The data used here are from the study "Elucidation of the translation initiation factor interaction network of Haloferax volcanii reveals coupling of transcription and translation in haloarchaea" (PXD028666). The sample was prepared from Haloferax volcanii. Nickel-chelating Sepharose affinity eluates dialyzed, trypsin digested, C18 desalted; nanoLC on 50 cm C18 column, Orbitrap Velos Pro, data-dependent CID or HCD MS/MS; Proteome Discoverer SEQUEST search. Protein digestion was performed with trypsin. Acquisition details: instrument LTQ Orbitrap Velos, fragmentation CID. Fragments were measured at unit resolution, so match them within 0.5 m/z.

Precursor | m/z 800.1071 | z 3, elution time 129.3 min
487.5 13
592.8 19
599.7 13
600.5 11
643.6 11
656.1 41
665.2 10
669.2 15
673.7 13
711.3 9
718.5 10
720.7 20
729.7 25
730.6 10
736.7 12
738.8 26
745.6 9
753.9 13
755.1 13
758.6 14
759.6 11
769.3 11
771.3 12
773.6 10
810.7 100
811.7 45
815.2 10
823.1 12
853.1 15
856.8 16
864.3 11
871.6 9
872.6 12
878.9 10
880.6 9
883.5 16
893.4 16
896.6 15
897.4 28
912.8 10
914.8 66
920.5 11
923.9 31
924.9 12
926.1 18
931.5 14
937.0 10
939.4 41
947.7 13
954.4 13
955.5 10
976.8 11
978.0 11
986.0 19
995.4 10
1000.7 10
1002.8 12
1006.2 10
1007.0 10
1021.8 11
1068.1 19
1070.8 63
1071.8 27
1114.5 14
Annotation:
m/z 487.5: y5
m/z 810.7: y8 +PLL
m/z 923.9: y9 +L
m/z 1070.8: y10 +M(ox)
m/z 592.8: y11^2 +I
m/z 758.6: b7
m/z 871.6: b8 +L
m/z 665.2: b13^2
m/z 738.8: b14^2 +M(ox)
m/z 1006.2: b19^2
m/z 656.1: b13-H2O^2
m/z 811.7: y8 13C
m/z 924.9: y9 13C
m/z 1071.8: y10 13C
Matches:
- DARNTTVLGDATIM(ox)LPLLVAAAR - 90%
Matched intensity: 36%; Backbone bonds with an ion: 8 of 22; Neutral mass: 2397.299 Da